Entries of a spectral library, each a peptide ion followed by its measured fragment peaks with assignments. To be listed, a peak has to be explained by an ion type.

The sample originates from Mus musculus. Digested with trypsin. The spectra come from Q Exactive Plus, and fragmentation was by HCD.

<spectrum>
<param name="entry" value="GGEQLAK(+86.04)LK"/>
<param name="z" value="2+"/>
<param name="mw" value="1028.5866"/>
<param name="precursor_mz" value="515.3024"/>
<m_z>102.055 115.050 129.102 130.087 147.113 159.077 187.072 214.156 216.098 240.099 242.151 242.186 244.093 258.109 258.182 260.197 286.177 300.228 313.188 315.132 328.225 354.142 355.123 372.152 399.261 456.323 474.330 527.356 545.367 658.452 769.486 786.511</m_z>
<intensity>5 35 16 13 27 9 14 4 8 23 5 4 29 15 4 44 29 9 8 7 5 4 5 11 37 4 48 5 100 67 37 23</intensity>
<label>"immonium E" "b2" "y1-H2O" "y1-NH3" "y1" "GE-CO internal" "GE internal" "QL-CO internal" "a3" "EQ-H2O internal" "QL internal" "y2-H2O" "b3" "EQ internal" "AK(+86.04)-CO internal" "y2" "AK(+86.04) internal" "K(+86.04)L-CO internal" "QLA internal" "GEQ internal" "K(+86.04)L internal" "b4-H2O" "b4-NH3" "b4" "LAK(+86.04) internal" "y3-H2O" "y3" "y4-H2O" "y4" "y5" "y6-NH3" "y6"</label>
</spectrum>
Conf.: 90%

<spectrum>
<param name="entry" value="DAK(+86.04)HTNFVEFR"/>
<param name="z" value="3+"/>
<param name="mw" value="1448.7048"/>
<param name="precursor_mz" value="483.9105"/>
<m_z>110.072 120.081 158.093 159.077 175.120 187.072 239.115 305.162 322.188 324.202 352.199 353.160 376.188 401.204 433.220 434.208 451.231 453.247 500.229 516.258 525.261 538.266 550.300 621.302 623.324 639.308 697.368 735.346 753.357 811.412 882.411 900.423 912.463 1049.514</m_z>
<intensity>40 82 20 49 42 11 8 17 83 5 15 6 3 7 19 10 100 5 6 15 8 8 49 10 4 8 25 10 13 19 5 8 36 7</intensity>
<label>"immonium H" "immonium F" "y1-NH3" "a2" "y1" "b2" "HT internal" "y2-NH3" "y2" "K(+86.04)H-CO internal" "K(+86.04)H internal" "HTN internal" "FVE internal" "b3" "y3-H2O" "y3-NH3" "y3" "K(+86.04)HT internal" "HTNF internal" "y8-H2O²⁺" "y8²⁺" "b4" "y4" "b5-H2O" "y9-H2O²⁺" "b5" "y5" "b6-H2O" "b6" "y6" "b7-H2O" "b7" "y7" "y8"</label>
</spectrum>
Conf.: 90%

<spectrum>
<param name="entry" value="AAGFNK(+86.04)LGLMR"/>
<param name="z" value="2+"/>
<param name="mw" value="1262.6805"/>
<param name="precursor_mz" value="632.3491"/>
<m_z>115.087 120.081 143.082 175.119 177.103 200.104 205.097 262.118 289.132 306.160 319.140 329.183 419.245 442.265 444.192 459.240 476.266 533.277 589.351 803.484 900.506 917.526 1064.594 1121.616</m_z>
<intensity>25 56 35 35 33 28 5 4 8 18 5 15 9 5 4 4 100 10 96 45 14 95 17 50</intensity>
<label>"a2" "immonium F" "b2" "y1" "GF-CO internal" "b3" "GF internal" "FN internal" "y2-NH3" "y2" "GFN internal" "NK(+86.04) internal" "y3" "NK(+86.04)L internal" "b5-NH3" "y4-NH3" "y4" "GFNK(+86.04) internal" "y5" "y6" "y7-NH3" "y7" "y8" "y9"</label>
</spectrum>
Conf.: 90%

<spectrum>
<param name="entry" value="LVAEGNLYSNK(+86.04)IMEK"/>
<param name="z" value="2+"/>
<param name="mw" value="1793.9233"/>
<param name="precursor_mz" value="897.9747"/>
<m_z>129.103 130.086 136.076 143.118 147.114 171.113 172.072 173.093 185.165 201.087 213.160 258.109 258.146 276.154 283.106 284.195 285.157 301.116 328.226 329.184 372.155 407.196 416.217 442.270 520.283 529.302 567.284 579.277 734.414 848.454 917.485 935.489 1098.553 1211.642 1325.698 1382.699 1582.803</m_z>
<intensity>20 12 11 5 19 7 10 15 100 22 74 10 18 15 9 19 10 11 6 11 8 39 20 5 20 9 7 17 14 16 6 45 49 14 5 12 7</intensity>
<label>"y1-H2O" "y1-NH3" "immonium Y" "VA-CO internal" "y1" "VA internal" "GN internal" "AE-CO internal" "a2" "AE internal" "b2" "AEG internal" "y2-H2O" "y2" "EGN-H2O internal" "b3" "GNL internal" "EGN internal" "K(+86.04)I internal" "NK(+86.04) internal" "AEGN internal" "y3" "SNK(+86.04) internal" "NK(+86.04)I internal" "y4" "SNK(+86.04)I internal" "b6-NH3" "YSNK(+86.04) internal" "y5" "y6" "y7-H2O" "y7" "y8" "y9" "y10" "y11" "y13"</label>
</spectrum>
Conf.: 90%